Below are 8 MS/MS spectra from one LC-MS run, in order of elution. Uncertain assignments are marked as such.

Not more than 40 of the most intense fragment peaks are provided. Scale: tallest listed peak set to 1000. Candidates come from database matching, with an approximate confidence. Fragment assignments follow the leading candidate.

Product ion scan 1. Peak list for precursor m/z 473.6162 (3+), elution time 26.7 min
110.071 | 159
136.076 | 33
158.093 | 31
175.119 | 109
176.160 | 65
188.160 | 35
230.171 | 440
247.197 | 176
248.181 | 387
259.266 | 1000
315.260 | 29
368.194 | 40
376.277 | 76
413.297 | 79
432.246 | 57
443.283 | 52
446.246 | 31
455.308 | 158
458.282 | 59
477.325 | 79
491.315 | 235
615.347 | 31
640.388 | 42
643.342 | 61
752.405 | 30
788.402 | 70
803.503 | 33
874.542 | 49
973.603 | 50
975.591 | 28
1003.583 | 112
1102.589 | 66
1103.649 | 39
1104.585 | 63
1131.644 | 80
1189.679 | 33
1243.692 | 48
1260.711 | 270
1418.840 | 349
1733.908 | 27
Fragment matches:
175.119 → y1+
973.603 → y6+
446.246 → b2+
803.503 → b3+
874.542 → b4+
1003.583 → b5+
1131.644 → b6+
158.093 → y1-NH3+
975.591 → a5+
1103.649 → a6+
1418.840 → precursor+
230.171 → intact tag
Possible identities:
#1 (tmt)-TDK(tmt)AEQLR [probable]
Mods: a TMT 6/10/11-plex tag on the N-terminus and a TMT 6/10/11-plex tag on K3; Chemical formula: C55[13C]8H109N15[15N]2O19; Intensity explained: 28%; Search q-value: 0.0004; Neutral mass: 1417.827 Da

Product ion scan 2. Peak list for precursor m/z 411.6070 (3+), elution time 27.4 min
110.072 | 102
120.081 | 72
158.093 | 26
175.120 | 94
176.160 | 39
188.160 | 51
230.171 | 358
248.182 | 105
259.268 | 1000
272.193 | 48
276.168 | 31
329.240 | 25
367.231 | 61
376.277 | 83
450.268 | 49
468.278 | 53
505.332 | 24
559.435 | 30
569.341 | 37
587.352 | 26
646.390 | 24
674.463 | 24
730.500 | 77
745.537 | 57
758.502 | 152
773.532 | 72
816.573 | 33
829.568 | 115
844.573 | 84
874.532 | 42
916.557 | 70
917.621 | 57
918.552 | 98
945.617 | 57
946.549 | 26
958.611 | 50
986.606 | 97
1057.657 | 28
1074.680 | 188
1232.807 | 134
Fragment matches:
175.120 → y1+
646.390 → y6+
674.463 → b2+
773.532 → b3+
844.573 → b4+
945.617 → b5+
158.093 → y1-NH3+
559.435 → a1+
745.537 → a3+
816.573 → a4+
917.621 → a5+
1232.807 → precursor+
230.171 → intact tag
Possible identities:
#1 (tmt)-K(tmt)SVATIR [probable]
Mods: a TMT 6/10/11-plex tag on the N-terminus and a TMT 6/10/11-plex tag on K1; Chemical formula: C49[13C]8H103N13[15N]2O14; Intensity explained: 28%; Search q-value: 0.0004; Neutral mass: 1231.799 Da

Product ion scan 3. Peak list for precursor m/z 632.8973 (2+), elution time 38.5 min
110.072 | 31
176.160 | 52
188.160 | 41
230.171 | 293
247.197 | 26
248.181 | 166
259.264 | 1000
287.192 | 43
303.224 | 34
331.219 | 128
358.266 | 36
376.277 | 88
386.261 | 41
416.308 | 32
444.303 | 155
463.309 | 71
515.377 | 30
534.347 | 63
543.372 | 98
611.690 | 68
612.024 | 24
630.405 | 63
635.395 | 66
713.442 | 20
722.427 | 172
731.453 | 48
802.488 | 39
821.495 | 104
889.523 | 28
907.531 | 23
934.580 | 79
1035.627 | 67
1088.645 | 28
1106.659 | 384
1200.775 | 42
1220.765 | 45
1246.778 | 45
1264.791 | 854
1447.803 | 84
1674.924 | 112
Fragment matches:
376.277 → y1+
463.309 → y2+
534.347 → y3+
635.395 → y4+
722.427 → y5+
821.495 → y6+
934.580 → y7+
331.219 → b1+
444.303 → b2+
543.372 → b3+
630.405 → b4+
731.453 → b5+
802.488 → b6+
889.523 → b7+
358.266 → y1-H2O+
713.442 → b5-H2O+
303.224 → a1+
416.308 → a2+
515.377 → a3+
1264.791 → precursor+
230.171 → intact tag
Possible identities:
#1 (tmt)-TLVSTASK(tmt) [confident]
Mods: a TMT 6/10/11-plex tag on the N-terminus and a TMT 6/10/11-plex tag on K8; Chemical formula: C50[13C]8H103N11[15N]2O17; Intensity explained: 52%; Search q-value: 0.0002; Neutral mass: 1263.780 Da

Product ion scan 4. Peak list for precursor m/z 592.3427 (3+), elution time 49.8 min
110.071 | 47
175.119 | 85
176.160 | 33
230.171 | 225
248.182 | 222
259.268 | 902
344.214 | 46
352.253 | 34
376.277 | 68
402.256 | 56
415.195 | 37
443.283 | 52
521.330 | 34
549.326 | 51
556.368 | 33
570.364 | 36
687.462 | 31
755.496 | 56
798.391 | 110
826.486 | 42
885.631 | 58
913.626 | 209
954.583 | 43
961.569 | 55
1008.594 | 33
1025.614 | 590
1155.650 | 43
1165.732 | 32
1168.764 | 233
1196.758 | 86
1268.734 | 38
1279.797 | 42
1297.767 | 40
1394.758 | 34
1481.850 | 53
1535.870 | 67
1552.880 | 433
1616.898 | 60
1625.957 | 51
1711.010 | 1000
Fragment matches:
175.119 → y1+
344.214 → b1+
443.283 → b2+
556.368 → b3+
913.626 → b4+
1196.758 → b6+
415.195 → y3-NH3+
798.391 → y6-CH4SO+
1155.650 → y7-CH4SO+
1268.734 → y8-CH4SO+
1279.797 → b7-CH4SO+
885.631 → a4+
1168.764 → a6+
230.171 → intact tag
Possible identities:
#1 (tmt)-NVLK(tmt)PWM(ox)QER [probable]
Mods: a TMT 6/10/11-plex tag on the N-terminus, a TMT 6/10/11-plex tag on K4 and oxidation on M7; Chemical formula: C74[13C]8H133N19[15N]2O20S; Intensity explained: 24%; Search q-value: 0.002; Neutral mass: 1774.006 Da

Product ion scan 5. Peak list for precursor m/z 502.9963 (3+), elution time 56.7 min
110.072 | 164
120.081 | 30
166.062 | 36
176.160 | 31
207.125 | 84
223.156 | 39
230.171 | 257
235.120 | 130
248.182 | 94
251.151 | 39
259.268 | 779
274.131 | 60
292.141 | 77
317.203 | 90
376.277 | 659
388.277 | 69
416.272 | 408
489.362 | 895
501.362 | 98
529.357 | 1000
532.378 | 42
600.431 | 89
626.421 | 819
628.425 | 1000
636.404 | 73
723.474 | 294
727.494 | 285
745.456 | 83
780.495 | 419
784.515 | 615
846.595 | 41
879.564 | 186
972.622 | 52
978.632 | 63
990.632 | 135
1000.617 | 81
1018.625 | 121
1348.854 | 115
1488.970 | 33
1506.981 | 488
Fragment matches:
376.277 → y1+
489.362 → y2+
626.421 → y3+
723.474 → y4+
780.495 → y5+
879.564 → y6+
978.632 → y7+
317.203 → b1+
416.272 → b2+
529.357 → b3+
628.425 → b4+
727.494 → b5+
784.515 → b6+
1018.625 → b8+
1000.617 → b8-H2O+
388.277 → a2+
501.362 → a3+
600.431 → a4+
990.632 → a8+
1506.981 → precursor+
207.125 → PH-CO internal
223.156 → HL-CO internal
235.120 → PH internal
251.151 → HL internal
292.141 → GPH internal
110.072 → immonium H
230.171 → intact tag
Possible identities:
#1 (tmt)-SVIVVGPHLK(tmt) [confident]
Mods: a TMT 6/10/11-plex tag on the N-terminus and a TMT 6/10/11-plex tag on K10; Chemical formula: C65[13C]8H125N15[15N]2O16; Intensity explained: 85%; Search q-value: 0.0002; Neutral mass: 1505.967 Da

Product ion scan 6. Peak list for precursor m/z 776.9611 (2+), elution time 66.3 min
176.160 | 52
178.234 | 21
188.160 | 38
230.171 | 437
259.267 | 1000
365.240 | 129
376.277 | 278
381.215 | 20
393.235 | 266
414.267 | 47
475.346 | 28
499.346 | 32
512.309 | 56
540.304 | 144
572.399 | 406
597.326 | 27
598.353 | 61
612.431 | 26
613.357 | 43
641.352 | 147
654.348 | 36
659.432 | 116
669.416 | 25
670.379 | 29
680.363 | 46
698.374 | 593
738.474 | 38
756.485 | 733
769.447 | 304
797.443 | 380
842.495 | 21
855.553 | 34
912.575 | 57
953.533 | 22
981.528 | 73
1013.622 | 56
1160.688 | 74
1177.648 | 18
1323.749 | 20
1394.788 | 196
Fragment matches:
376.277 → y1+
475.346 → y2+
572.399 → y3+
659.432 → y4+
756.485 → y5+
855.553 → y6+
912.575 → y7+
1013.622 → y8+
1160.688 → y9+
393.235 → b1+
540.304 → b2+
641.352 → b3+
698.374 → b4+
797.443 → b5+
981.528 → b7+
1177.648 → b9+
738.474 → y5-H2O+
680.363 → b4-H2O+
365.240 → a1+
512.309 → a2+
613.357 → a3+
670.379 → a4+
769.447 → a5+
953.533 → a7+
381.215 → VPSP internal
230.171 → intact tag
Possible identities:
#1 (tmt)-YFTGVPSPVK(tmt) [confident]
Mods: a TMT 6/10/11-plex tag on the N-terminus and a TMT 6/10/11-plex tag on K10; Chemical formula: C69[13C]8H119N13[15N]2O18; Intensity explained: 74%; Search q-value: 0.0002; Neutral mass: 1551.908 Da

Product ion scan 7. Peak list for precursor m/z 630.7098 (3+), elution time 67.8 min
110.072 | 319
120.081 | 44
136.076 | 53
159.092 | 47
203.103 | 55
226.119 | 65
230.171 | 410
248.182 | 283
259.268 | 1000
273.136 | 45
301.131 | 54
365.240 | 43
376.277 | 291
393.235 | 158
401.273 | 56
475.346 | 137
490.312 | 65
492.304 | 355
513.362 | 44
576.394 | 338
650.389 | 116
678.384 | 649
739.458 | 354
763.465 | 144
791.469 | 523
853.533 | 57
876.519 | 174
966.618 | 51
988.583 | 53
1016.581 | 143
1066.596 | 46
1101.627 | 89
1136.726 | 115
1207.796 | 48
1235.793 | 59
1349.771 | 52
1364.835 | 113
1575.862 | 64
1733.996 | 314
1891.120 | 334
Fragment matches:
376.277 → y1+
393.235 → b1+
365.240 → a1+
120.081 → immonium F
136.076 → immonium Y
230.171 → intact tag
Possible identities:
#1 (tmt)-YIK(tmt)DFGFGQK(tmt) [possible]
Neutral mass: 1889.108 Da

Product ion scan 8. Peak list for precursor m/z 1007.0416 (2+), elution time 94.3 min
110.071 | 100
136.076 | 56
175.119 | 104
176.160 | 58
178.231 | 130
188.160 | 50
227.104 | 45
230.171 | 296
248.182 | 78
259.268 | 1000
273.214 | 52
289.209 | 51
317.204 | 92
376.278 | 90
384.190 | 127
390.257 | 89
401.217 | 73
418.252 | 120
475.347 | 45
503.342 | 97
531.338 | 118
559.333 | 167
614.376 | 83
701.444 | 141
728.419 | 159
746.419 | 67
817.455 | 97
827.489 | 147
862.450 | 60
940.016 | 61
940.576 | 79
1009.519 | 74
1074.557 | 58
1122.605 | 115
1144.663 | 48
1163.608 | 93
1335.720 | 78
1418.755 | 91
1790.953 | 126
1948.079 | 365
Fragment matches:
175.119 → y1+
401.217 → y3+
862.450 → y7+
1009.519 → y8+
1122.605 → y9+
1335.720 → y11+
317.204 → b1+
418.252 → b2+
531.338 → b3+
384.190 → y3-NH3+
1418.755 → y12-CH4SO+
614.376 → b4-CH4SO+
728.419 → b5-CH4SO+
827.489 → b6-CH4SO+
940.576 → b7-CH4SO+
1144.663 → b9-CH4SO+
289.209 → a1+
390.257 → a2+
503.342 → a3+
136.076 → immonium Y
230.171 → intact tag
Possible identities:
#1 (tmt)-STLM(ox)NVLFGLYQPER [confident]
Mods: a TMT 6/10/11-plex tag on the N-terminus and oxidation on M4; Chemical formula: C88[13C]4H146N21[15N]O26S; Intensity explained: 43%; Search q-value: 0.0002; Neutral mass: 2012.069 Da

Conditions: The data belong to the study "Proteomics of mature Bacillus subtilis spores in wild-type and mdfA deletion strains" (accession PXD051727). Sample organism: Bacillus subtilis PY79. The peptides come from proteins digested with trypsin. Note that the instrument was Orbitrap Fusion.